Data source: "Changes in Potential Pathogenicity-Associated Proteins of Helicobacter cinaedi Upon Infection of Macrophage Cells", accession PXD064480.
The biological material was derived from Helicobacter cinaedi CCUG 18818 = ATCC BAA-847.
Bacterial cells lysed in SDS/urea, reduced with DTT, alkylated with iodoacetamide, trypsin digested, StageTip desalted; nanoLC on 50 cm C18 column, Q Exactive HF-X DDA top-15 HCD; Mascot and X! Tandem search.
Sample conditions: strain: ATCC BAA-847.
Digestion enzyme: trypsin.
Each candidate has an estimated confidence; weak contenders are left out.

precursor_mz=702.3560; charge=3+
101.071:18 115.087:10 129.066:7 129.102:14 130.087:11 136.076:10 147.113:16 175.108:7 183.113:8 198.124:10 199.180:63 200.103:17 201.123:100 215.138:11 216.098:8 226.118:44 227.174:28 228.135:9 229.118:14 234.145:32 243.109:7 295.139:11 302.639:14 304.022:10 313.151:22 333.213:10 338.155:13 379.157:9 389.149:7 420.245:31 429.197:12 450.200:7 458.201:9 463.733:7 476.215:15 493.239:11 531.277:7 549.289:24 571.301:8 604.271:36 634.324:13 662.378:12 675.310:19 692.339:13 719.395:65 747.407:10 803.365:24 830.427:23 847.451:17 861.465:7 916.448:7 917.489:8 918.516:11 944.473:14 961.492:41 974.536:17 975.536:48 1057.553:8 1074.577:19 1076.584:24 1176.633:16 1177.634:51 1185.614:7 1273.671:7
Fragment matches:
mz,ion
101.07,Imm-Q
129.10,y1-18
130.09,y1-17
136.08,Imm-Y
147.11,y1
201.12,a2
229.12,b2
234.15,y2
295.14,int PQS-18
313.15,int PQS
333.21,y3
420.25,y4
450.20,int SYQA
476.22,int PQSY
531.28,y5-18
549.29,y5
604.27,int PQSYQ
662.38,y6
675.31,int PQSYQA
719.40,y7
830.43,y8-17
847.45,y8
944.47,y9-17
961.49,y9
1057.55,y10-17
1074.58,y10
1185.61,y11-17
1273.67,y12
Putative peptide: DLPQSYQAQLNQGLESVSK
Confidence in the match: 0.99
Molecular formula: C90H145N25O33
Monoisotopic mass: 2104.0437 Da
Explained intensity: 51%
Protein match: Methyl-accepting chemotaxis protein (HCBAA847_2185, A0AAI8MPP3)
Taxon: Helicobacter cinaedi
Order not fixed by the main ion series: D1-L2, P3-Q7, A8-Q9